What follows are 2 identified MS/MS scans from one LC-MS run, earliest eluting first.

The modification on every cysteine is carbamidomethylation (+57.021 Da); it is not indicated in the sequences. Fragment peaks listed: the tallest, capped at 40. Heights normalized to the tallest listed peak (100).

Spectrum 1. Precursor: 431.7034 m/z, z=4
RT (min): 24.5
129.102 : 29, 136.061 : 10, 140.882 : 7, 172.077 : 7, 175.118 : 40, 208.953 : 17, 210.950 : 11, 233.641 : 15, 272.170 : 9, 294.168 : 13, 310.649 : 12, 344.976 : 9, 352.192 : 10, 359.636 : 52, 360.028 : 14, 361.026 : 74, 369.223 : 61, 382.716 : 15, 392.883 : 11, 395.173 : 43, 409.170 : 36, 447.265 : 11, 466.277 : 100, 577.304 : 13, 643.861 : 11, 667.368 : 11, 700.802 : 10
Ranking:
  RHS[+79.9663]EQVAN[+0.9840]GPTPPPR (0.90)
Explained intensity: 54%
Explained peaks:
- 466.277: y4
- 369.223: y3
- 359.636: b5++
- 175.118: y1
- 409.170: b6++
- 233.641: y4++
- 294.168: b2
- 310.649: b5-H3PO4++
- 352.192: y3-NH3
- 272.170: y2

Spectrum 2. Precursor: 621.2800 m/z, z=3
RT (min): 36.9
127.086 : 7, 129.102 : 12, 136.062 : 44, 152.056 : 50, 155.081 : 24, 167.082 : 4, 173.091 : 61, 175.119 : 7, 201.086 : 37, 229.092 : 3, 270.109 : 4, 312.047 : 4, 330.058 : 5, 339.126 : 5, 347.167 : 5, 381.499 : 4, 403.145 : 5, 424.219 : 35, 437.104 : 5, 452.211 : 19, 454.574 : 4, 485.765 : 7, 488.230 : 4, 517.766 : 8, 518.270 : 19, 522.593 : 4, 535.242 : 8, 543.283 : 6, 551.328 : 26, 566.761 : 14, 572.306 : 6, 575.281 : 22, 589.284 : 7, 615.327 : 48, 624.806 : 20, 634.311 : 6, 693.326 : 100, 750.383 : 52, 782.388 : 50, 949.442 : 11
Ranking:
  AESDLVDGRHS[+79.9663]PPM[+15.9949]VR (0.99)
Explained intensity: 40%
Explained peaks:
- 173.091: a2
- 782.388: y14-H3PO4++
- 615.327: y5
- 201.086: b2
- 551.328: y5-CH4SO
- 575.281: y10-H3PO4++
- 518.270: y4
- 566.761: y9++
- 517.766: y9-H3PO4++
- 175.119: y1
- 403.145: b4
- 270.109: b3-H2O

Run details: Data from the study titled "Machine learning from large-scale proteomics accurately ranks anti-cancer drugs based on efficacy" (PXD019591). Organism(s): Homo sapiens. Cleavage enzyme: trypsin. The measurements were made on Q Exactive Plus.